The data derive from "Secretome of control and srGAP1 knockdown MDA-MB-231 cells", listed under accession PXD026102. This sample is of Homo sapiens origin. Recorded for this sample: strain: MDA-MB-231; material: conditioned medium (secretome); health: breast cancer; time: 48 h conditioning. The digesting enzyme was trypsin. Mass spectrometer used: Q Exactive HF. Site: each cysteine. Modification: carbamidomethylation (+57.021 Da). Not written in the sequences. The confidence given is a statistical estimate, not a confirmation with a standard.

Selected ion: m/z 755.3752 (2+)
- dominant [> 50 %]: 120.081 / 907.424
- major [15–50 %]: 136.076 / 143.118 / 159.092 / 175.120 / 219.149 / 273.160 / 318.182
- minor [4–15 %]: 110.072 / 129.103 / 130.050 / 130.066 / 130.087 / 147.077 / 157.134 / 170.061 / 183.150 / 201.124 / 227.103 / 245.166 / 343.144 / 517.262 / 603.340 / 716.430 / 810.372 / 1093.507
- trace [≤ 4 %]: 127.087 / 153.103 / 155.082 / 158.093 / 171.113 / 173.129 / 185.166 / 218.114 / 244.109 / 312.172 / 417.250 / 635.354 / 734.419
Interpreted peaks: y(1) 175.120 | y(6) 810.372 | y(7) 907.424 | y(8) 1093.507 | b(2) 171.113 | b(3) 318.182 | b(4) 417.250 | y(1)-NH3 158.093 | b(2)-H2O 153.103 | a(2) 143.118 | int(GW) 244.109 | int(PMN) 343.144 | imm F 120.081 | imm W 159.092
Candidate: GIFVWPMNFGWR
Assignment confidence: fairly confident
Other candidates: none close
Molecular formula: C75H100N18O14S | Theoretical neutral mass: 1508.7387 Da | Mass error: -1.9 ppm | Source protein: Polypeptide N-acetylgalactosaminyltransferase 5 (GALNT5, Q7Z7M9) | Stretches of unproven order: G1-I2, M7-W11